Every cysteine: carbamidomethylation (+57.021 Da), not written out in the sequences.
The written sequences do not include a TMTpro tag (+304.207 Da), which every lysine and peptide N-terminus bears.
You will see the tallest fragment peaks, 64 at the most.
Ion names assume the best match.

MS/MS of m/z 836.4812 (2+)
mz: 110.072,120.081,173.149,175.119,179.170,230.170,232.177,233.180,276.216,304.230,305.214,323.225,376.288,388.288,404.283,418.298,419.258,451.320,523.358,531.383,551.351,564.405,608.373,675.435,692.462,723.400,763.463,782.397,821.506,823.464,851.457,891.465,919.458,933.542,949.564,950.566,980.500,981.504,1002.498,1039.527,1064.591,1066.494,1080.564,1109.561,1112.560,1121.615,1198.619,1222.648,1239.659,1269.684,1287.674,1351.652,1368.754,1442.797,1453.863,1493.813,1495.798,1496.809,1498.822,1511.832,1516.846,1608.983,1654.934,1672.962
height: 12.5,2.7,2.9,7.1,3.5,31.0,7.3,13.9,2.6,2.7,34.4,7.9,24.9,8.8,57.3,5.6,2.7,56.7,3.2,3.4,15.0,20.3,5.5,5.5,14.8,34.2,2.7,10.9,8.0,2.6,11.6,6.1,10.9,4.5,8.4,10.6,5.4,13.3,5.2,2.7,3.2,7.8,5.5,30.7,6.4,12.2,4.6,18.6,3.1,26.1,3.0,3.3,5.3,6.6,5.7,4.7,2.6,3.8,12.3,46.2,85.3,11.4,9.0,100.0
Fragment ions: y1 451.320; y2 564.405; y3 692.462; y4 821.506; y5 949.564; y6 1064.591; y7 1121.615; b1 404.283; b2 551.351; b3 608.373; b4 723.400; b5 851.457; b6 980.500; y3-NH3 675.435; a1 376.288; a2 523.358; a5 823.464; imm. F 120.081; intact tag 305.214
Ranked matches: {"VFGDQEQLK": "almost certain"}
Modified residues: only the fixed ones; Monoisotopic mass: 1670.9489 Da; Error: -0.6 ppm; Intensity explained: 36%; Protein: Bifunctional coenzyme A synthase (COASY, A0A9F2NB41); Position in protein: 419-427; Neutral mass: 1670.948 Da; Order taken from the database: none

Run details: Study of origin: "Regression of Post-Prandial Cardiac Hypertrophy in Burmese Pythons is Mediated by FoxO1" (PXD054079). Organism: Python bivittatus. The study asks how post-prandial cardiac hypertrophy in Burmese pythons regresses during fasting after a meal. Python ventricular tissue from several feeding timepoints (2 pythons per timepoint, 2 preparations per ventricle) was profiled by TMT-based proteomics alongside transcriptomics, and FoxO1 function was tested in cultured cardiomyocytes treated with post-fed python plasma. Experimental condition: material: heart ventricle tissue; mixed: pooled feeding timepoints (TMT multiplex). The sample was digested using trypsin. Instrument of acquisition: Q Exactive HF-X. Fragment peaks have been charge-reduced to 1+ wherever their charge could be determined.